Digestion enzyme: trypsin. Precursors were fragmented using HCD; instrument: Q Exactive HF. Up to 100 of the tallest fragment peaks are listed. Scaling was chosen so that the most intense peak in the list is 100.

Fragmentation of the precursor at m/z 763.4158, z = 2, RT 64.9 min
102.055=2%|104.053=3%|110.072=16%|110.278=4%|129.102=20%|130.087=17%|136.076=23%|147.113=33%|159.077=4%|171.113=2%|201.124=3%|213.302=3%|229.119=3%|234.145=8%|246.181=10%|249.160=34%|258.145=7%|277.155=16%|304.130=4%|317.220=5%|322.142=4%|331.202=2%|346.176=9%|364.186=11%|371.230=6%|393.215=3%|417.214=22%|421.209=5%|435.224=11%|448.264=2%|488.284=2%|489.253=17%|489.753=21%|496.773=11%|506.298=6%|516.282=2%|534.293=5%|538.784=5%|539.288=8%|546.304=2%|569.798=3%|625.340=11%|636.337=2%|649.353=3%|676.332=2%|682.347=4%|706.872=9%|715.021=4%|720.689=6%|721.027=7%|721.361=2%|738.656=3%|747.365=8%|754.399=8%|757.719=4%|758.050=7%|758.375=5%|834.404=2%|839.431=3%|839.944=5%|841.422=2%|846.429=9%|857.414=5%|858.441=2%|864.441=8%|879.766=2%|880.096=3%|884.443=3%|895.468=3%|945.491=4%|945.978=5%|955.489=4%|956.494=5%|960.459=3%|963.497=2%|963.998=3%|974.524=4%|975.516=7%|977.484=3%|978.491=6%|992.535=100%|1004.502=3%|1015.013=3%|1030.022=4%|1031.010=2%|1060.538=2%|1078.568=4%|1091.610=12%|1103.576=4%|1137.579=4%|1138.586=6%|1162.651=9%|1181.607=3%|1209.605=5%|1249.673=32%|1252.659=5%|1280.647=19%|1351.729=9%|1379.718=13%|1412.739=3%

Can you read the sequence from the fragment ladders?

Precursor record: m/z 763.4158 | charge 2+ | neutral mass 1524.817 Da.

With water plus a proton (19.018) as the starting point, the y ladder from the C-terminus reads:
y1 147.113: +128.095 = K
y2 246.181: +99.068 = V
y3 317.220: +71.039 = A
y4 448.264: +131.044 = M
y? 992.535: +544.271 = a gap, left open
y? 1091.610: +99.075 = V
y? 1162.651: +71.041 = A
y? 1249.673: +87.022 = S
y? 1412.739: +163.066 = Y
From the final y ion to the whole peptide (MH+): 113.09 = L/I

b ions: N-terminus first, starting mass one proton (1.007):
b2 277.155: +276.148 = possibly L/I + Y (order not shown)
b3 364.186: +87.031 = S
b4 435.224: +71.038 = A
b5 534.293: +99.069 = V
b? 1078.568: +544.275 = a gap, left open
b? 1209.605: +131.037 = M
b? 1280.647: +71.042 = A
b? 1379.718: +99.071 = V
From the last b ion up to MH+ less water: 128.10 = K

From these steps alone: LYSAV{544.275}MAVK. Leu and Ile weigh the same, so both are written L.

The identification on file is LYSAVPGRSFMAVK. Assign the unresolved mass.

544.275 Da is PGRSF, whose residues add up to 544.276.
Calculated mass 1524.812 Da; observed 1524.817 Da.

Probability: 0.99
Matched peaks:
147.113 → y1
246.181 → y2
317.220 → y3
448.264 → y4
992.535 → y9
496.773 → y9^2+
1091.610 → y10
546.304 → y10^2+
1162.651 → y11
1249.673 → y12
625.340 → y12^2+
1412.739 → y13
706.872 → y13^2+
277.155 → b2
364.186 → b3
435.224 → b4
534.293 → b5
1078.568 → b10
1209.605 → b11
1280.647 → b12
1379.718 → b13
129.102 → y1-H2O
130.087 → y1-NH3
974.524 → y9-H2O
975.516 → y9-NH3
346.176 → b3-H2O
417.214 → b4-H2O
516.282 → b5-H2O
249.160 → a2
506.298 → a5
1181.607 → a11
1252.659 → a12
1351.729 → a13
754.399 → p-H2O^2+
159.077 → internal SA
171.113 → internal AV
258.145 → internal SAV
304.130 → internal YSA-H2O
322.142 → internal YSA
421.209 → internal YSAV
104.053 → imm. M
136.076 → imm. Y